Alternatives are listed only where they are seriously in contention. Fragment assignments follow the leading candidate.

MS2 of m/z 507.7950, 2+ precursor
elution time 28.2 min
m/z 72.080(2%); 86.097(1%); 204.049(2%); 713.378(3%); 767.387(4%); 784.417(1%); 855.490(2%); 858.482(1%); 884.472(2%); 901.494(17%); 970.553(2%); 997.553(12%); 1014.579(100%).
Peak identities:
| m/z | ion |
|---|---|
| 858.48 | y8 |
| 713.38 | b6 |
| 784.42 | b7 +A |
| 767.39 | b7-NH3 |
| 1014.58 | p |
| 72.08 | immonium V |
| 86.10 | immonium L/I |
Best hit: RNTGQRAVL [0.90]
PTMs: none
Molecular formula: C41H75N17O13
Intensity explained: 76%
Precursor neutral mass: 1013.575 Da
Stretches of unproven order: N2-R6, V8-L9

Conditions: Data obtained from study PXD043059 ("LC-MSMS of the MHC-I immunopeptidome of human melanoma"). The sample was taken from Homo sapiens. Conditions of this sample: extract: MHC class I immunoprecipitated peptides. The peptides under study were measured in the absence of a protease digestion step. The instrument used was orbitrap.